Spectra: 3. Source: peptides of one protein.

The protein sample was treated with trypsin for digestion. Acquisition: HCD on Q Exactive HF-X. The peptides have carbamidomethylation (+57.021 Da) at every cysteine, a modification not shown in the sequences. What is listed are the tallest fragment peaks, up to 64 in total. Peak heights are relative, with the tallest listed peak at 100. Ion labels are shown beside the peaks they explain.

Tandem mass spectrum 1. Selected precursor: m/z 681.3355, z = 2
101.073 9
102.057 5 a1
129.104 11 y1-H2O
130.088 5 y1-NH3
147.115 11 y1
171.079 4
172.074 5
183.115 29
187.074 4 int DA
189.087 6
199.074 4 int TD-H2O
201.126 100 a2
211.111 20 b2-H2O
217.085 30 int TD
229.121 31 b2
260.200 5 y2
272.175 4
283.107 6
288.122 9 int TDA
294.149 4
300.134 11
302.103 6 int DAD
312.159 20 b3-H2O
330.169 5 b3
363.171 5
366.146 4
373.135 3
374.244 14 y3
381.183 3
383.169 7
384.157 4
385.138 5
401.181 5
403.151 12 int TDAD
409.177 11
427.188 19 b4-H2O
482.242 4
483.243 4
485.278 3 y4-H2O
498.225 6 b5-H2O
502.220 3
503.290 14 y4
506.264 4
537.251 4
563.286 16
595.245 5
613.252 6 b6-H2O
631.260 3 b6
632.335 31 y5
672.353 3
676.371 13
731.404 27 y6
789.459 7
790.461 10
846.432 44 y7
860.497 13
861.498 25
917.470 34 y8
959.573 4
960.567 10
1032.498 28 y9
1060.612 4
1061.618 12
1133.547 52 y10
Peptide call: EVTDADVEENIK - confident, 99%
Further peaks fit a co-eluting peptide: NGQTVAIIGGTGSGK/2 at m/z 680.37, with b2 at 172.07, b3 at 300.13, b4 at 401.18, y6 at 506.26, y7 at 563.29, y8 at 676.37, y9 at 789.46, y10 at 860.50, y12 at 1060.61

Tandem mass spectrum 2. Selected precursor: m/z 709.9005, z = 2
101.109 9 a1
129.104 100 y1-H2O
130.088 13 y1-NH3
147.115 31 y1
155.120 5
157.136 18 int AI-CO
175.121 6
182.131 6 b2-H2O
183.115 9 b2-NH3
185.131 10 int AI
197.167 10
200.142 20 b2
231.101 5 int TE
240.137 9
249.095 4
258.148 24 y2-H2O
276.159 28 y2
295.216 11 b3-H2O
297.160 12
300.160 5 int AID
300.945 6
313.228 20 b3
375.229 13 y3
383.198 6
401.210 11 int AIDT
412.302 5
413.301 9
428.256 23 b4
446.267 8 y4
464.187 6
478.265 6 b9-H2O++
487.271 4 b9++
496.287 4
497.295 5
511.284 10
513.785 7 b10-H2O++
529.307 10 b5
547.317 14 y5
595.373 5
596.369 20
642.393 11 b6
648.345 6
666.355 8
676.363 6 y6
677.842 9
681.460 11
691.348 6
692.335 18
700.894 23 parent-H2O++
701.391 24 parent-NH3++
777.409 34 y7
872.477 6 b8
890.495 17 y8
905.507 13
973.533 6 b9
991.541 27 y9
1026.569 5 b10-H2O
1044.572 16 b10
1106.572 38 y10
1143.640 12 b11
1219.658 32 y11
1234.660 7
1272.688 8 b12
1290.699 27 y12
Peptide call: KAIDTITETAVEK - confident, 99%

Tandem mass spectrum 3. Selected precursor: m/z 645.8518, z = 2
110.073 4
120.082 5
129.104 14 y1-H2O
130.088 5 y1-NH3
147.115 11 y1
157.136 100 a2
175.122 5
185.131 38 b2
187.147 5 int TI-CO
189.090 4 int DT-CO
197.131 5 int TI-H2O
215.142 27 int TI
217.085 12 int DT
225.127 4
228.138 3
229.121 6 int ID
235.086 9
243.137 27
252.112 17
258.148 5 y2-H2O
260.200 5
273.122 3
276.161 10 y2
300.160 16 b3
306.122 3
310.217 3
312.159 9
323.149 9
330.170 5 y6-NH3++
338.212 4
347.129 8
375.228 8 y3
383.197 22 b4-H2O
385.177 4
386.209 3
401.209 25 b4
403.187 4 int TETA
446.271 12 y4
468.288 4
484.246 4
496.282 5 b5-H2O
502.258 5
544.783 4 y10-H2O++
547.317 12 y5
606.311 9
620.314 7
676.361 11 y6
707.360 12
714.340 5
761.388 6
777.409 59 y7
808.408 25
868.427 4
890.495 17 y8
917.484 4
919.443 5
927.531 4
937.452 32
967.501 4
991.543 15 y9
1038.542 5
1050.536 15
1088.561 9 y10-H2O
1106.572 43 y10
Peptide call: AIDTITETAVEK - confident, 99%
Further peaks fit a co-eluting peptide: NHAVTFPDNFK/2 at m/z 645.33, with b2 at 252.11, b3 at 323.15, y5 at 620.31, y7 at 868.43, y8 at 967.50, y9 at 1038.54

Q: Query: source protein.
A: Trigger factor (tig, A0A4R9CHU2, Carnobacterium divergens).

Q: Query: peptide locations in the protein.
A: EVTDADVEENIK (132-143), KAIDTITETAVEK (414-426), AIDTITETAVEK (415-426).

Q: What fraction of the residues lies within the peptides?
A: 25 out of 426 residues (6%).